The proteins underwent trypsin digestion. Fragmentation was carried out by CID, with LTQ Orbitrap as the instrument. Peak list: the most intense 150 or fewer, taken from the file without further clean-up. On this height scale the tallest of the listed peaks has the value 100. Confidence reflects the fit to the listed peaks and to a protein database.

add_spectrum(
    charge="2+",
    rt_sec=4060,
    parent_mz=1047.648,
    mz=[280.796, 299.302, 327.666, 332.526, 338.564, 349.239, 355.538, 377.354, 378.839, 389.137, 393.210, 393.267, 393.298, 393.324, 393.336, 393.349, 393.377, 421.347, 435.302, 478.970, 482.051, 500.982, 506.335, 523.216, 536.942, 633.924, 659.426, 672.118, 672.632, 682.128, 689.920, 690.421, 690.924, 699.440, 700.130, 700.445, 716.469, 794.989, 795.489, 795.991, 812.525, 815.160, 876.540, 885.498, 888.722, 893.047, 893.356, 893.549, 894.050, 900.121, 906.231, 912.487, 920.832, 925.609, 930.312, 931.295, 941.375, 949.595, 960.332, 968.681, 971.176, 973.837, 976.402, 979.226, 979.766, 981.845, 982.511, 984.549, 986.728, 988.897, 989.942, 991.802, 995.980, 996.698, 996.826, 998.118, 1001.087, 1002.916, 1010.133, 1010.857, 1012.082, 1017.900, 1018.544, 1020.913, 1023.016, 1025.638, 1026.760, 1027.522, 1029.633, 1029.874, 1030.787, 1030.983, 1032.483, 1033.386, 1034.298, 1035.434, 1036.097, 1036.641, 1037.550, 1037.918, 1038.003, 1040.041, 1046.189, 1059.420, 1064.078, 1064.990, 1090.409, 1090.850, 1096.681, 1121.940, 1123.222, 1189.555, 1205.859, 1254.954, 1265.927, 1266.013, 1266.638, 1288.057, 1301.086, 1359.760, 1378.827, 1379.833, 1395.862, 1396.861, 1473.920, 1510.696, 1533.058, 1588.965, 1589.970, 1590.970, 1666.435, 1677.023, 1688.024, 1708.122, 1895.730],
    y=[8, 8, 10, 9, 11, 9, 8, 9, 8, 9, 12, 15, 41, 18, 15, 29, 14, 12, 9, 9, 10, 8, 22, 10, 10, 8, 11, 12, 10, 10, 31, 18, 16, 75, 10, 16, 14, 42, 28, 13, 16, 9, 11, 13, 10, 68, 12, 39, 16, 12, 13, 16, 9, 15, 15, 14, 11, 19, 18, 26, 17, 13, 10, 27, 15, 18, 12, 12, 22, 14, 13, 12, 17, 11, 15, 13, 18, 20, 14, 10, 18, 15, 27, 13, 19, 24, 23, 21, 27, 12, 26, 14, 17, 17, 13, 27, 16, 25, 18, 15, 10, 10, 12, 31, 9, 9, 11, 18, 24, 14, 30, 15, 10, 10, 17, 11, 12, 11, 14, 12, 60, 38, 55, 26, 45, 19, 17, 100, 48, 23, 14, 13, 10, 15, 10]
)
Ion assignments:
  699.440 y(7)
  812.525 y(8)
  925.609 y(9)
  1378.827 y(13)
  689.920 y(13)^2
  1588.965 y(15)
  794.989 y(15)^2
  1688.024 y(16)
  893.047 y(17)^2
  949.595 y(18)^2
  998.118 y(19)^2
  506.335 b(5)
  716.469 b(7)
  1395.862 b(13)
  1677.023 b(16)
  1036.641 y(10)-17
  1473.920 y(14)-18
  690.421 y(13)^2 isotope
  690.924 y(13)^2 2nd isotope
  700.445 y(7) isotope
  795.489 y(15)^2 isotope
  795.991 y(15)^2 2nd isotope
  893.549 y(17)^2 isotope
  894.050 y(17)^2 2nd isotope
  1379.833 y(13) isotope
  1396.861 b(13) isotope
  1589.970 y(15) isotope
  1590.970 y(15) 2nd isotope
Peptide candidates:
* VPLPVPLPLDQIIPAIVTAK, 0.90
Modifications: none; Elemental formula: C101H172N22O25; Intensity explained: 36%; Backbone bonds with an ion: 10 of 19; Order taken from the database: P6-L7, P8-Q11, P14-I16, V17-K20